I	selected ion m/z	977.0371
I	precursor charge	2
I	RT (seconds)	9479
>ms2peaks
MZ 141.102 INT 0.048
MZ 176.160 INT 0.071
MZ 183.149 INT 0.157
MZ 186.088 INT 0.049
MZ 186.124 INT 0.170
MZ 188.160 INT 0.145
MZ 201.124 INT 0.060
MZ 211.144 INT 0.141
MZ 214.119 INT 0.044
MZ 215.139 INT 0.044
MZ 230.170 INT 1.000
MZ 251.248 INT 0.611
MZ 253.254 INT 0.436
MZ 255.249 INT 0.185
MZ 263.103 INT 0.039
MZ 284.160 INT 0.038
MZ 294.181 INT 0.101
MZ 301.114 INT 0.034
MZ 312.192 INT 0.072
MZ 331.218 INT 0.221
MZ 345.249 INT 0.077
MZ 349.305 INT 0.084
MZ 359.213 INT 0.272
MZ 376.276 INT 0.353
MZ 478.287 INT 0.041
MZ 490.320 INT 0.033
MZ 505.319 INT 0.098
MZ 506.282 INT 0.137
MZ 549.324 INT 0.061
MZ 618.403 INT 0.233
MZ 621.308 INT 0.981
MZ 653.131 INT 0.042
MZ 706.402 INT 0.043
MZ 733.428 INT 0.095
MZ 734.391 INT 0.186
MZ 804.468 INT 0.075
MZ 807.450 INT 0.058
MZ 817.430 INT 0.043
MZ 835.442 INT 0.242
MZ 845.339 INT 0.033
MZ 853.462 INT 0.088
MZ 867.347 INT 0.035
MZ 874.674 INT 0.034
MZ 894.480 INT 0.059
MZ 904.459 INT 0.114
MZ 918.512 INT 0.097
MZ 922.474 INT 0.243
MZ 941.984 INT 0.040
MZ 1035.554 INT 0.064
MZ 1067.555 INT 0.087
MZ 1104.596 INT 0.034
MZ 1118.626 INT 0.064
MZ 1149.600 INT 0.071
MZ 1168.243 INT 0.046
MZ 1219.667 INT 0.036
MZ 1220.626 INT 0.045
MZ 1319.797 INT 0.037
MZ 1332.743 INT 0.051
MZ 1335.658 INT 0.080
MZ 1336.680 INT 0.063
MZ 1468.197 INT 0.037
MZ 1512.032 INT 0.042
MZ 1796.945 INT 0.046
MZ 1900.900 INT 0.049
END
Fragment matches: 186.09 internal NA; 201.12 internal SL; 215.14 internal LT; 230.17 tag ion; 263.10 internal FD; 301.11 internal NAD; 331.22 a1; 359.21 b1; 376.28 y1; 478.29 a2; 505.32 y2; 506.28 b2; 618.40 y3; 621.31 b3; 706.40 a4; 733.43 y4; 734.39 b4; 804.47 y5; 807.45 a5; 817.43 b5-H2O; 835.44 b5; 894.48 a6; 904.46 b6-H2O; 918.51 y6; 922.47 b6; 1035.55 b7; 1118.63 y8; 1149.60 b8; 1219.67 y9; 1220.63 b9; 1332.74 y10; 1335.66 b10
Likeliest peptide: (tmt)-EFDLTSLNADLEK(tmt)
Conf.: 0.99
Calculated monoisotopic mass: 1952.0508 Da; Peptide ends: one end was not made by the enzyme; Order not shown by the fragments: none

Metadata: The sample originates from Mytilus galloprovincialis. Protease for the digest: trypsin. The instrument in this experiment was LTQ Orbitrap Elite.